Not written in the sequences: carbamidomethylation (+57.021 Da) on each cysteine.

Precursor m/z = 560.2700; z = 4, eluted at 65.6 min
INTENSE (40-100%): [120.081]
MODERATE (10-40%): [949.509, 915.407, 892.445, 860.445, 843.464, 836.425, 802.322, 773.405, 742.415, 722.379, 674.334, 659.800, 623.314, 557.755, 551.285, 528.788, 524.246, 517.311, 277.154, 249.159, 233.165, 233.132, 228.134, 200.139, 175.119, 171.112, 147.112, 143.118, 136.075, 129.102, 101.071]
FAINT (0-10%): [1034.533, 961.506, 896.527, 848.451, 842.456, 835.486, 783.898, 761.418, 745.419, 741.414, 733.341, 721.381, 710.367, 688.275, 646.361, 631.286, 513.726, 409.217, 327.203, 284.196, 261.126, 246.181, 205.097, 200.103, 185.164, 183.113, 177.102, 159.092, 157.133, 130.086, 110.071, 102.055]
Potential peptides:
- KLTDSEVFGFAQINSEHCR: 0.99
PTMs: only the fixed ones
Elemental formula: C96H148N28O32S
Calculated mass: 2237.0535 Da
Matched intensity: 31%
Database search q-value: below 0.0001
Precursor neutral mass: 2237.051 Da
Residues the ladder does not order: K1-E6, A11-Q12, S15-C18
Annotation: imm(Q) at 101.071 | imm(E) at 102.055 | imm(H) at 110.071 | imm(F) at 120.081 | y1+ at 175.119 | y8-NH3++ at 513.726 | y9++ at 557.755 | y10++ at 631.286 | y11++ at 659.800 | b6+ at 674.334 | y5+ at 688.275 | b13-NH3++ at 710.367 | y12++ at 733.341 | b7+ at 773.405 | y6+ at 802.322 | y7+ at 915.407

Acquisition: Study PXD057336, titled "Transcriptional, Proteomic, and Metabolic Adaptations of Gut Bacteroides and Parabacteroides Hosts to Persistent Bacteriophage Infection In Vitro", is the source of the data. The enzyme used for digestion was trypsin. Spectra were recorded on Orbitrap Exploris 480 using HCD fragmentation.